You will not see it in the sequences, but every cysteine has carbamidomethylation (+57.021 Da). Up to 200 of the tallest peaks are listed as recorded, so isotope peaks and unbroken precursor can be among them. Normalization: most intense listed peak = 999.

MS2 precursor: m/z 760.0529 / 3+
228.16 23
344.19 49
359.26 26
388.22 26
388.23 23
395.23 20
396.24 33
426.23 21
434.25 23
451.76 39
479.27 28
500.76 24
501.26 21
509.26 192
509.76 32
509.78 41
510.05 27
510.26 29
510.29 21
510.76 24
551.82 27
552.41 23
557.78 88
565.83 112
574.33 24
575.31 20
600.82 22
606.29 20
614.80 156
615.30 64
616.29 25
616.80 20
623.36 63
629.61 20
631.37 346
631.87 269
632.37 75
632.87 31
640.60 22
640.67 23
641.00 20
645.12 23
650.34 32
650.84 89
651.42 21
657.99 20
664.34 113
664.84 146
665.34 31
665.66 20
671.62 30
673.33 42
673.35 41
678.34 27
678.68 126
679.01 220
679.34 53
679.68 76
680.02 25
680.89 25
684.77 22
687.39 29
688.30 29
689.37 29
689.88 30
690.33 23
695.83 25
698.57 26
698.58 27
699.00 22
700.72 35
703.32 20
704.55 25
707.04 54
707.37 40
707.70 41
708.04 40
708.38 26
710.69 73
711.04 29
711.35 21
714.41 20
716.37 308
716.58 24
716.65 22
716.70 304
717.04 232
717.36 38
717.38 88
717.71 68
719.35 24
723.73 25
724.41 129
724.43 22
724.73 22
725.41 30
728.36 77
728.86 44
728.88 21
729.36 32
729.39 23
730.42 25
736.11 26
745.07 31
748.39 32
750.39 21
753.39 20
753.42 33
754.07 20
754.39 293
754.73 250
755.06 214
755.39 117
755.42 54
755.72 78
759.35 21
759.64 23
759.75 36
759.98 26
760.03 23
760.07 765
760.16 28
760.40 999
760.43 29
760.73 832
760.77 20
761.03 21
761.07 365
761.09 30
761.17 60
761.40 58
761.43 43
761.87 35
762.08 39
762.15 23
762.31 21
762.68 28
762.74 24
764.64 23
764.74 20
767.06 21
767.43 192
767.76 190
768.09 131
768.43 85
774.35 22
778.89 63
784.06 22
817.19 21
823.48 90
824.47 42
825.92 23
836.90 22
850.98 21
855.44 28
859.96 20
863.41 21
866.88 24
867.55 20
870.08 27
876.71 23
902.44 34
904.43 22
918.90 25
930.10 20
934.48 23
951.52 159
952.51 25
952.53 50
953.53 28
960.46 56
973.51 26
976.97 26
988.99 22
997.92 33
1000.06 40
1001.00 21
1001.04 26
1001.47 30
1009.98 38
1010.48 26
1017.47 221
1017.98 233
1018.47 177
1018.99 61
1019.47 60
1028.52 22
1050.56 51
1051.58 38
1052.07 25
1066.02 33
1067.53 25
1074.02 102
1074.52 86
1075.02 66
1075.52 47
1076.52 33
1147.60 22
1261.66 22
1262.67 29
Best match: KAKMDAEQDPNVQVDHLNLL
Probability: 99%
PTMs: none
Elemental formula: C97H160N28O33S
Monoisotopic mass: 2277.1423 Da
Matched intensity: 22%
Backbone bonds with an ion: 12 of 19
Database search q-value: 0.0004
From protein: Nucleobindin-1 (NUCB1, Q02818)
Position in protein: 116-135
Organism: Homo sapiens
Stretches of unproven order: K1-D5, A6-E7, D15-L17
Peaks accounted for: y11^2 (631.37), b19^3 (716.37), parent-18^3 (754.39), b18^2 (1017.98), b18^3 (679.01), b9^2 (509.26), y8 (951.52), b11^2 (614.80), y6 (724.41), b12^2 (664.34), b19^2 (1074.02), y7 (823.48), b10^2 (557.78), b13^2 (728.36), b17^2 (960.46), y9 (1050.56), y7 M+1 (824.47), y6-17 (707.37), b8^2 (451.76), y9 M+1 (1051.58), b8 (902.44), y3 (359.26), y8 M+1 (952.51), b5 (574.33), b7 (774.35), y11 (1261.66)

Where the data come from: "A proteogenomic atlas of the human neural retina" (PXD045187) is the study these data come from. The sample was taken from Homo sapiens. Sample details: material: neural retina; clinical group: healthy (no visual impairment). Protease used: chymotrypsin. Run on timsTOF Pro 2. Fragment masses are of low resolution, good to about 0.5 m/z.